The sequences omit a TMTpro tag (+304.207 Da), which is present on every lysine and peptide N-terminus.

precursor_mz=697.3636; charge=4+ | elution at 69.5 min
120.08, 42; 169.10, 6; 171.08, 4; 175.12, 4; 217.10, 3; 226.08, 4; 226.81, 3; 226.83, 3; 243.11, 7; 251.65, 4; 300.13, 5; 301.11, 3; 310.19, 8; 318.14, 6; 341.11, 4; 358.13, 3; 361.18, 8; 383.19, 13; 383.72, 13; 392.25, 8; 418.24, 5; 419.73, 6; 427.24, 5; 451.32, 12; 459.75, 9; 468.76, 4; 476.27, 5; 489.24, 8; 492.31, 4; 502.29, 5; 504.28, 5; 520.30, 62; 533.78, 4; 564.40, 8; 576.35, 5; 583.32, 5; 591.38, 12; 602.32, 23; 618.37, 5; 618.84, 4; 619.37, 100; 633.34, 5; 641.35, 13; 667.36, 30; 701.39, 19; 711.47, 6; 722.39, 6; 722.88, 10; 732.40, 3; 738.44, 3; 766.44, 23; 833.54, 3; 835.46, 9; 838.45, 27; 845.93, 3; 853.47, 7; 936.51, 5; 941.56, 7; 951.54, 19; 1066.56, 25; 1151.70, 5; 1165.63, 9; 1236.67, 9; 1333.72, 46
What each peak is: 175.12 is y1 +R; 361.18 is y3 +GE; 489.24 is y4 +Q; 602.32 is y5 +L; 701.39 is y6 +V; 838.45 is y7 +H; 419.73 is y7^2+; 951.54 is y8 +I; 476.27 is y8^2+; 1066.56 is y9 +D; 533.78 is y9^2+; 1165.63 is y10 +V; 583.32 is y10^2+; 1236.67 is y11 +A; 618.84 is y11^2+; 1333.72 is y12 +P; 667.36 is y12^2+; 845.93 is y15^2+ +DNQ; 392.25 is b1 +S; 520.30 is b2 +Q; 619.37 is b3 +V; 766.44 is b4 +F; 853.47 is b5 +S; 722.39 is y13-H2O^2+; 722.88 is y13-NH3^2+; 502.29 is b2-H2O; 835.46 is b5-H2O; 936.51 is b6-H2O; 492.31 is a2; 591.38 is a3; 738.44 is a4; 169.10 is int. PA; 243.11 is int. NQ; 301.11 is int. ADN; 358.13 is int. DNQ; 383.19 is int. PAVD; 633.34 is int. PAVDIH; 120.08 is immonium F
Best match: SQVFSTAADNQPAVDIHVLQGER, 0.99
Mods: only the fixed ones
Chemical formula: C114[13C]7H193N33[15N]2O40
Precursor error: -2.4 ppm
Protein match: Chaperone protein DnaK (dnaK, Q6MNF8)
Protein's organism: Bdellovibrio bacteriovorus
Residues the ladder does not order: T6-A8, D9-Q11, G21-E22

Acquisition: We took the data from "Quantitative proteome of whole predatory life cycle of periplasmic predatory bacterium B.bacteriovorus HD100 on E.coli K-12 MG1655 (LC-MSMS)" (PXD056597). The material is from Bdellovibrio bacteriovorus HD100. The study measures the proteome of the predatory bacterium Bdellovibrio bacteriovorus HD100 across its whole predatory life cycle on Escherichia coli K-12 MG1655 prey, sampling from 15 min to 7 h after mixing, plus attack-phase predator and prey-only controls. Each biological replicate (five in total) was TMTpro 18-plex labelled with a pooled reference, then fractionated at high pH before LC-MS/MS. Sample details: strain: HD100 and K-12 MG1655; material: cell pellet; genotype: wild type; medium: Ca/HEPES buffer. Proteolysis was carried out with trypsin. Instrument used: Orbitrap Fusion Lumos.